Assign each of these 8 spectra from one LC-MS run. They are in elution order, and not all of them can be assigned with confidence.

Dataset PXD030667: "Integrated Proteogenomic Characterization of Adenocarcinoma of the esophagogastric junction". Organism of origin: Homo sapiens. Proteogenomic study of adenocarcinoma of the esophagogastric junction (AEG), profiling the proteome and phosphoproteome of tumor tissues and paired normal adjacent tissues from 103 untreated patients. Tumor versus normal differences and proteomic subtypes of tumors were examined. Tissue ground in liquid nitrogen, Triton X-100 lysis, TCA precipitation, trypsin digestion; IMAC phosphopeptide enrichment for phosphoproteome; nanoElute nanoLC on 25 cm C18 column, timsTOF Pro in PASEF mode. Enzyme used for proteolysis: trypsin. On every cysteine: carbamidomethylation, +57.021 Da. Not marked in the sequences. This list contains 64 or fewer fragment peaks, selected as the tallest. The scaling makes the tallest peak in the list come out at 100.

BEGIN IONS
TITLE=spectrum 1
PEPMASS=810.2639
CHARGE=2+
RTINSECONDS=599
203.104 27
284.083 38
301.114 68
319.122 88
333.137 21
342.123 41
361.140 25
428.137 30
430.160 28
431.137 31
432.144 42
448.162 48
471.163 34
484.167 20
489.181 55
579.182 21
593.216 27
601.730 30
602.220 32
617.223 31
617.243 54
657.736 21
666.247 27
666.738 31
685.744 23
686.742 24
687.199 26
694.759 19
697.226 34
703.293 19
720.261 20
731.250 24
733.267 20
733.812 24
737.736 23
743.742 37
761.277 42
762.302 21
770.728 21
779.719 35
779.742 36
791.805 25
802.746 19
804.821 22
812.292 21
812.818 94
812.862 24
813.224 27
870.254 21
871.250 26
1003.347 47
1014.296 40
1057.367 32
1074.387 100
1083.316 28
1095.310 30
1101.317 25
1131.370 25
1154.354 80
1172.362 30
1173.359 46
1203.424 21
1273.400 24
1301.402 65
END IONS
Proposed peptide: ETEEQDS[Phospho]DSAEQGD
How sure: 0.85
Other candidates: none
Modifications: phosphorylation on S7; Formula: C57H87N16O37P; Mass error: -1.4 ppm
Assignments: 203.104 = a2 | 301.114 = y3-H2O | 319.122 = y3 | 342.123 = b3-H2O | 430.160 = y4-H2O | 431.137 = y4-NH3 | 448.162 = y4 | 471.163 = b4-H2O | 489.181 = b4 | 617.243 = b5 | 761.277 = prec-H3PO4 2+ | 870.254 = y8-H2O | 871.250 = y8-NH3 | 1003.347 = b9-H3PO4 | 1014.296 = b8 | 1074.387 = b10-H3PO4 | 1083.316 = b9-H2O | 1101.317 = b9 | 1154.354 = b10-H2O | 1172.362 = b10 | 1203.424 = b11-H3PO4 | 1273.400 = a11 | 1301.402 = b11

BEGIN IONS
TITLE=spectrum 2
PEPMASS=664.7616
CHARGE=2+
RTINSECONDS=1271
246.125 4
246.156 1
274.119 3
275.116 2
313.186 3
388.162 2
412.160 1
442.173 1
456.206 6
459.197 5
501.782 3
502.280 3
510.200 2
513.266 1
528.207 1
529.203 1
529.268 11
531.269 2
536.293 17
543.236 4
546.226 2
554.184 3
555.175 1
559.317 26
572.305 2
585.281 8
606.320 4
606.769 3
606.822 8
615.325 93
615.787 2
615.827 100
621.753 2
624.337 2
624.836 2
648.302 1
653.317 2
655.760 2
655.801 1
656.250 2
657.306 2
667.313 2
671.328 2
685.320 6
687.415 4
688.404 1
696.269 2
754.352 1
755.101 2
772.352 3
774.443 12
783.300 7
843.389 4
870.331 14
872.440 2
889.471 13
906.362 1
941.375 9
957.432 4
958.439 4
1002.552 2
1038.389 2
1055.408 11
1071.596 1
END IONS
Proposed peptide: SWNASSS[Phospho]PGEAR
How sure: 0.98
Other candidates: none
Modifications: phosphorylation on S7; Formula: C51H78N17O23P; Mass error: -8.1 ppm
Assignments: 246.125 = a2 | 246.156 = y2 | 274.119 = b2 | 388.162 = b3 | 442.173 = b4-NH3 | 459.197 = b4 | 528.207 = y10 2+ | 529.203 = b5-NH3 | 529.268 = y5 | 546.226 = b5 | 615.787 = prec-H3PO4 2+ | 655.760 = prec-H2O 2+ | 656.250 = prec-NH3 2+ | 685.320 = y7-H3PO4 | 696.269 = y6 | 772.352 = y8-H3PO4 | 783.300 = y7 | 843.389 = y9-H3PO4 | 870.331 = y8 | 941.375 = y9 | 957.432 = y10-H3PO4 | 958.439 = y10-H3PO4 13C | 1038.389 = y10-NH3 | 1055.408 = y10

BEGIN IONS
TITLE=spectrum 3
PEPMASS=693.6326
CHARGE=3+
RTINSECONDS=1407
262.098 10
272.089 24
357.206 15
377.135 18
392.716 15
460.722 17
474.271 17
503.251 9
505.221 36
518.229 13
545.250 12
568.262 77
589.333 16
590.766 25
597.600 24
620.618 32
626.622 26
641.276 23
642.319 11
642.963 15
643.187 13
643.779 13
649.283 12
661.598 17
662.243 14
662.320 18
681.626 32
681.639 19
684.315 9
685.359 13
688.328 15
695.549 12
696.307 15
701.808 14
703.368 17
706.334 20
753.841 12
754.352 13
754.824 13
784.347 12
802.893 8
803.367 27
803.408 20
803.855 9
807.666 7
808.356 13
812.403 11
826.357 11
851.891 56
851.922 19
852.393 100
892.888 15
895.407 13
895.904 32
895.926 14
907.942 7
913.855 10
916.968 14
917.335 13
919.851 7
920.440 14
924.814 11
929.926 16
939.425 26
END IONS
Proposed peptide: DSSSPVDRPEPEAAS[Phospho]PTTR
How sure: 0.98
Other candidates: none
Modifications: phosphorylation on S15; Formula: C81H132N25O37P; Mass error: -9.3 ppm
Assignments: 272.089 = b3-H2O | 377.135 = b4 | 474.271 = y4 | 505.221 = y9 2+ | 641.276 = y5 | 684.315 = b13 2+ | 685.359 = y7-H3PO4 | 696.307 = y12 2+ | 753.841 = y13 2+ | 754.352 = b15-H3PO4 2+ | 802.893 = y15-H3PO4 2+ | 803.367 = y14 2+ | 826.357 = b8-H2O | 851.891 = y15 2+ | 852.393 = y15 2+ 13C | 895.407 = y16 2+ | 929.926 = y17-H2O 2+

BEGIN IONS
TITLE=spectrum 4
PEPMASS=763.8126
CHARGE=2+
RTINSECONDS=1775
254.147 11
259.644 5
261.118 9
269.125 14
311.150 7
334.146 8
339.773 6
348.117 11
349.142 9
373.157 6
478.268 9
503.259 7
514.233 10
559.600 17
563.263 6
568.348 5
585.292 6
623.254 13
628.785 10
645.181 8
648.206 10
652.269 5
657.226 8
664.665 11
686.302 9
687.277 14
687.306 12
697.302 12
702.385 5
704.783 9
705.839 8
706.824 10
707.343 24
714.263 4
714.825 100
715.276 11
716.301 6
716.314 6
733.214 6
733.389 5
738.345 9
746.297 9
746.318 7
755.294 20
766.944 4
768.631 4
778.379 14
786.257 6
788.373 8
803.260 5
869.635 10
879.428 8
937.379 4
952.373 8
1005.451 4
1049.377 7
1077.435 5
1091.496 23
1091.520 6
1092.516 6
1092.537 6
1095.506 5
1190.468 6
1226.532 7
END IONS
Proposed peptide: GPNS[Phospho]PDTANDGFVR
How sure: 0.70
Other candidates: none
Assignments: 269.125 = b3 | 478.268 = y4 | 648.206 = b6 | 707.343 = y6 | 714.825 = prec-H3PO4 2+ | 755.294 = prec-NH3 2+ | 778.379 = y7 | 803.260 = b8-NH3 | 879.428 = y8 | 1049.377 = b10 | 1091.520 = y10 | 1092.516 = y10 13C

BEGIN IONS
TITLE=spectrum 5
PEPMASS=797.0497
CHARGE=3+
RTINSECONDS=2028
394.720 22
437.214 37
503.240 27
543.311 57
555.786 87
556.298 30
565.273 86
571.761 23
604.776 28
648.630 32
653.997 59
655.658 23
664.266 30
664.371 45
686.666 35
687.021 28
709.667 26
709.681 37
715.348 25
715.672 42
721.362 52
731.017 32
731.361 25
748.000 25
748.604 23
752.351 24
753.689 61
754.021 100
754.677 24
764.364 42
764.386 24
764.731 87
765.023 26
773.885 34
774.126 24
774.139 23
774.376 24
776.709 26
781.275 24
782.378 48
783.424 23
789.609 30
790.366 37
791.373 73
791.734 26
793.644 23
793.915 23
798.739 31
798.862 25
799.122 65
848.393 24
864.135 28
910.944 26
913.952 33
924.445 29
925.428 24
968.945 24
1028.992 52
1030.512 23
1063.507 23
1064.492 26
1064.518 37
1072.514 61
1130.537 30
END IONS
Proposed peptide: TPTHQPPKPGS[Phospho]PGRPACPLSNL
How sure: 0.80
Other candidates: none
Assignments: 437.214 = b4 | 543.311 = y5 | 555.786 = b11-H3PO4 2+ | 565.273 = b5 | 604.776 = b11 2+ | 731.017 = y20 3+ | 774.376 = y7 | 791.373 = prec-NH3 3+ | 1028.992 = b19 2+ | 1063.507 = b20-H2O 2+ | 1072.514 = b20 2+

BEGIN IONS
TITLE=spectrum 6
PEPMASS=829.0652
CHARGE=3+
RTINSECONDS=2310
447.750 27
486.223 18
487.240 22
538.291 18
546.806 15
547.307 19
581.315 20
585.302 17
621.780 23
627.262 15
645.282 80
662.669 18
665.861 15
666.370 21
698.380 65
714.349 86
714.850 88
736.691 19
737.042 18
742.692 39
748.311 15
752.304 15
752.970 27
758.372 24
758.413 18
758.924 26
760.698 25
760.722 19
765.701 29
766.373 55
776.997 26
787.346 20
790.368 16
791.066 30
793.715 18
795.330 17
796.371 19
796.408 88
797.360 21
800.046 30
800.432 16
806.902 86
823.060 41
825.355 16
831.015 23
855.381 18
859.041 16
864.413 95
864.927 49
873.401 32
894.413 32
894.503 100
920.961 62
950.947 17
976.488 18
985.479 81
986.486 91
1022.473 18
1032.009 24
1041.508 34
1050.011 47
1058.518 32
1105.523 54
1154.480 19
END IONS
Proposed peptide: STAQQELDGKPAS[Phospho]PTPVIVASHTA
How sure: 0.85
Other candidates: STAQQELDGKPASPT[Phospho]PVIVASHTA [0.05]
Positional isomers that this scan does not fully resolve.
Modifications: phosphorylation on S13; Formula: C103H170N29O40P; Mass error: -6.4 ppm
Assignments, taking the likeliest candidate: 447.750 = y9 2+ | 486.223 = y5 | 546.806 = y11 2+ | 547.307 = y11 2+ 13C | 581.315 = y12-H3PO4 2+ | 585.302 = y6 | 627.262 = b6-H2O | 645.282 = b6 | 698.380 = y7 | 714.349 = y14 2+ | 714.850 = y14 2+ 13C | 742.692 = y21 3+ | 758.372 = b7 | 766.373 = y22 3+ | 787.346 = b15-H2O 2+ | 796.408 = prec-H3PO4 3+ | 806.902 = y16 2+ | 823.060 = prec-H2O 3+ | 855.381 = b8-H2O | 864.413 = y17 2+ | 873.401 = b8 | 894.413 = b17 2+ | 894.503 = y9 | 920.961 = y18 2+ | 950.947 = b18 2+ | 976.488 = y19-H2O 2+ | 985.479 = y19 2+ | 1058.518 = b10

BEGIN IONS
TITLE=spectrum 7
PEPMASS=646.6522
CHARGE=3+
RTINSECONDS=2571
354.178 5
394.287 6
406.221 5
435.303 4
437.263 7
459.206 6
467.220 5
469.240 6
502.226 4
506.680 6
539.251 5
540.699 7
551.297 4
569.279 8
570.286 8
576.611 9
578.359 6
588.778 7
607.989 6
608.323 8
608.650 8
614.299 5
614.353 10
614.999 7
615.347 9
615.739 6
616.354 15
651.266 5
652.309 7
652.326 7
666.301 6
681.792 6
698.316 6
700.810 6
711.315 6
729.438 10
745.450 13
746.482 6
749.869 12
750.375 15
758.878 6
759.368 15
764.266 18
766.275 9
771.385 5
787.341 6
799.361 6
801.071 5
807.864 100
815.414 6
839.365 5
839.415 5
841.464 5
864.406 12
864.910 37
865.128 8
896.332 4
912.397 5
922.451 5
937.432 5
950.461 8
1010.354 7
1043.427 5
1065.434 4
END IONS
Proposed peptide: PILPVGPAQSS[Phospho]LEEQHR
How sure: 0.45
Other candidates: PILPVGPAQS[Phospho]SLEEQHR [0.40]
Positional isomers that this scan does not fully resolve.
Assignments, taking the likeliest candidate: 354.178 = internal-GPAQ | 569.279 = y4 | 576.611 = y15 3+ | 614.299 = y16 3+ | 698.316 = y5 | 700.810 = y12-H2O 2+ | 745.450 = b8 | 758.878 = y14-H3PO4 2+ | 799.361 = y14-NH3 2+ | 807.864 = y14 2+ | 815.414 = y15-H3PO4 2+ | 864.406 = y15 2+ | 1065.434 = y8

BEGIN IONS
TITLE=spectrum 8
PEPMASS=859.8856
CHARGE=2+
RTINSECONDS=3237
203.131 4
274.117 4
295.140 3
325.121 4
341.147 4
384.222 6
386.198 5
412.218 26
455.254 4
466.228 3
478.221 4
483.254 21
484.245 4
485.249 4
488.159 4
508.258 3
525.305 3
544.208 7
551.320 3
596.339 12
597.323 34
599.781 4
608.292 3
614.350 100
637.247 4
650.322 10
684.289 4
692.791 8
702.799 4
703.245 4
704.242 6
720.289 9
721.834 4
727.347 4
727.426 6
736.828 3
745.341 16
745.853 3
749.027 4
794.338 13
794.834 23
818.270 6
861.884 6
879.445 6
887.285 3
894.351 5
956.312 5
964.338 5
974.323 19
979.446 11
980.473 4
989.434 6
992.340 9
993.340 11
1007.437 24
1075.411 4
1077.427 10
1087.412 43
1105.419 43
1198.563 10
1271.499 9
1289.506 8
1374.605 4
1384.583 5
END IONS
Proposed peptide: RSS[Phospho]YEDSSLPSINAL
How sure: 0.50
Other candidates: RS[Phospho]SYEDSSLPSINAL [0.40]
Positional isomers that this scan does not fully resolve.
Assignments, taking the likeliest candidate: 412.218 = internal-PSIN | 483.254 = internal-PSINA | 488.159 = b8-NH3 2+ | 544.208 = b9-H2O 2+ | 596.339 = y6-H2O | 597.323 = y6-NH3 | 614.350 = y6 | 692.791 = b12-H2O 2+ | 703.245 = b5 | 720.289 = b6-H3PO4 | 794.338 = b14 2+ | 794.834 = b14 2+ 13C | 818.270 = b6 | 887.285 = b7-H2O | 894.351 = b8-H3PO4 | 964.338 = a8 | 974.323 = b8-H2O | 992.340 = b8 | 1007.437 = b9-H3PO4 | 1077.427 = a9 | 1087.412 = b9-H2O | 1105.419 = b9 | 1271.499 = b11-H2O | 1289.506 = b11 | 1384.583 = b12-H2O